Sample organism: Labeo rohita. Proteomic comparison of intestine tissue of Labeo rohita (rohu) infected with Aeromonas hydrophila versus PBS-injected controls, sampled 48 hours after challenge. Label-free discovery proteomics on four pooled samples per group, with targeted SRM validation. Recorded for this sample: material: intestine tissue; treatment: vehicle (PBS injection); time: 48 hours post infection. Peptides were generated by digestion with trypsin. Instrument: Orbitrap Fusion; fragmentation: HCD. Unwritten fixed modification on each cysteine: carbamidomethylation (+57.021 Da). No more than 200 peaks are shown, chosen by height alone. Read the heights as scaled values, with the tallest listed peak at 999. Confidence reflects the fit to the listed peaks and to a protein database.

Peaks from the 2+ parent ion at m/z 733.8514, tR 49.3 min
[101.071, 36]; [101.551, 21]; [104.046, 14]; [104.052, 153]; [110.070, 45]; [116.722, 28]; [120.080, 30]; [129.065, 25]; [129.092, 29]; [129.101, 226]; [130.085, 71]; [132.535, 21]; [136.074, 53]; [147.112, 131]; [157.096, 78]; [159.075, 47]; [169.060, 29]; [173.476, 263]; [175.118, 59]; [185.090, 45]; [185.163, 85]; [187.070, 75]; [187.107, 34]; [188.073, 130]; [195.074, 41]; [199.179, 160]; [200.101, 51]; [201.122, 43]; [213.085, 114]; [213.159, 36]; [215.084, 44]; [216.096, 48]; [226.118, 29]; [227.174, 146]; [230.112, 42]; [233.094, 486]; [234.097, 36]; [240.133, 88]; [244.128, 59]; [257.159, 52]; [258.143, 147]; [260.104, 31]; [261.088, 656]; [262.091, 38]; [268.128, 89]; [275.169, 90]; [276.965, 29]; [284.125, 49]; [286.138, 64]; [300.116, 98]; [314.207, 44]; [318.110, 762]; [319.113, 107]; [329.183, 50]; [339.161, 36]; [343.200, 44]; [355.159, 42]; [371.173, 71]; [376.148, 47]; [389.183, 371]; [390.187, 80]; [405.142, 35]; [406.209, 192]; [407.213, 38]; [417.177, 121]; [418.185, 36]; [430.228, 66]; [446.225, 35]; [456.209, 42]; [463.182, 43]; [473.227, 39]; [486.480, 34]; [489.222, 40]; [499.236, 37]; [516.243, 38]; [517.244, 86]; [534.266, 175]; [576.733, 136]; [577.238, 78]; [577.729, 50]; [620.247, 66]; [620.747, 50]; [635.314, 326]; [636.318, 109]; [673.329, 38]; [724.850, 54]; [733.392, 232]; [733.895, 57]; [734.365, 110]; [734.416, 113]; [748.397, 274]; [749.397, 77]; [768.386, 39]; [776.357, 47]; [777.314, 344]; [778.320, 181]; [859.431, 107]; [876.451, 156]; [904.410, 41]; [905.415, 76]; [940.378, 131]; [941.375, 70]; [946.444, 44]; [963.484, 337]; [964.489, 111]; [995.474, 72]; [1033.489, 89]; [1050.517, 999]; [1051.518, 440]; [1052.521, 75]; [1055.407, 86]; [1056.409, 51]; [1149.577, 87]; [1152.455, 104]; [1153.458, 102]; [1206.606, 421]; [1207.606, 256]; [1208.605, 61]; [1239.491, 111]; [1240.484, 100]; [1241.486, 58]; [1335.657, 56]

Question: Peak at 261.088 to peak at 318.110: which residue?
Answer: Measured gap 57.022 versus residue mass 57.021: a match to glycine (G).

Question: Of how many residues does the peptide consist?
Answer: 13 residues in total.

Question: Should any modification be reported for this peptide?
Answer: No, there is none to report.

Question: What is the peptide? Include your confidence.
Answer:
1. MEGVSSQLTQMQK (very strong, 99%)

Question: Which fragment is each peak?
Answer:
147.112 → y1 +K
275.169 → y2 +Q
406.209 → y3 +M
534.266 → y4 +Q
635.314 → y5 +T
748.397 → y6 +L
876.451 → y7 +Q
963.484 → y8 +S
1050.517 → y9 +S
1149.577 → y10 +V
1206.606 → y11 +G
1335.657 → y12 +E
261.088 → b2 +ME
318.110 → b3 +G
417.177 → b4 +V
129.101 → y1-18
130.085 → y1-17
257.159 → y2-18
258.143 → y2-17
389.183 → y3-17
517.244 → y4-17
859.431 → y7-17
1033.489 → y9-17
233.094 → a2
157.096 → int. GV
159.075 → int. EG-28
169.060 → int. EG-18
187.070 → int. EG
187.107 → int. VS
216.096 → int. SQ
226.118 → int. GVS-18
230.112 → int. TQ
244.128 → int. GVS
260.104 → int. QM
268.128 → int. EGV-18
286.138 → int. EGV
430.228 → int. SQLT
101.071 → immonium Q
104.052 → immonium M
234.097 → a2 iso1
262.091 → b2 iso1
319.113 → b3 iso1
390.187 → y3-17 iso1
407.213 → y3 iso1
636.318 → y5 iso1
749.397 → y6 iso1
964.489 → y8 iso1
1051.518 → y9 iso1
1052.521 → y9 iso2
1207.606 → y11 iso1
1208.605 → y11 iso2